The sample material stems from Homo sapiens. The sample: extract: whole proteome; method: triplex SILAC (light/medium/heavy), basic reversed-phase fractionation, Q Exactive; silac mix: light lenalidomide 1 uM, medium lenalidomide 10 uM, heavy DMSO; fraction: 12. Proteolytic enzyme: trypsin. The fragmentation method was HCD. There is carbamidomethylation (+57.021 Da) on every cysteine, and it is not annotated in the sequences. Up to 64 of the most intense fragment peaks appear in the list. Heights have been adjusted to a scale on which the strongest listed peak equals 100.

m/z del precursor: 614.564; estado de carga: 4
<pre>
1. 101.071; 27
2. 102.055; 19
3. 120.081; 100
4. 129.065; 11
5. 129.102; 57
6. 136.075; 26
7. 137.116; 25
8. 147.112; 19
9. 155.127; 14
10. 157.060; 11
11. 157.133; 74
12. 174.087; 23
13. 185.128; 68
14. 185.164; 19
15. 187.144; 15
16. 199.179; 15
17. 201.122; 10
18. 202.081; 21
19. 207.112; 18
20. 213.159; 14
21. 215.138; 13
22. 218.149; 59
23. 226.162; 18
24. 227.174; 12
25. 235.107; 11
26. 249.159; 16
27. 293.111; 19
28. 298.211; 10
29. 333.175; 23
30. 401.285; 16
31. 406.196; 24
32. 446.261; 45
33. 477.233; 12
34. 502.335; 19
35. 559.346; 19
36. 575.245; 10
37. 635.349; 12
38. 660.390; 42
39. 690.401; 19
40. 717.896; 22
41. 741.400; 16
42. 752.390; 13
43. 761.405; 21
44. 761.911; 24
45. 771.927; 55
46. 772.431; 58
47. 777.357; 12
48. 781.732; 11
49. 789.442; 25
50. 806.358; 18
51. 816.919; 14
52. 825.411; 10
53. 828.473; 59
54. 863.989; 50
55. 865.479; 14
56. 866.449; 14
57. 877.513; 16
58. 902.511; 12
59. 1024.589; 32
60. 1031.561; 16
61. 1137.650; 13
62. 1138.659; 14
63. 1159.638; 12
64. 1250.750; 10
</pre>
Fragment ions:
ion	m/z
y1	147.112
y2	218.149
y3	333.175
y4	446.261
y5	559.346
y6	660.390
y7	789.442
y8	902.511
y9	1031.561
y10	1159.638
y12²⁺	717.896
y13²⁺	761.405
b2	202.081
b7	806.358
b13²⁺	777.357
y1-H2O	129.102
y2-NH3	201.122
y11-H2O²⁺	635.349
y14-NH3²⁺	816.919
b5-NH3	575.245
a2	174.087
imm. Q	101.071
imm. E	102.055
imm. F	120.081
y13²⁺ 13C	761.911
Rank 1: NSFKDVDQSFQKELETLLDAK 99%
PTMs: none
Formula: C108H171N27O38
Calculated mass: 2454.2278 Da
Cleavages seen: 14 of 20
Organism: Homo sapiens
Neutral mass: 2454.227 Da
Order taken from the database: N1-S2, F3-D7, F10-Q11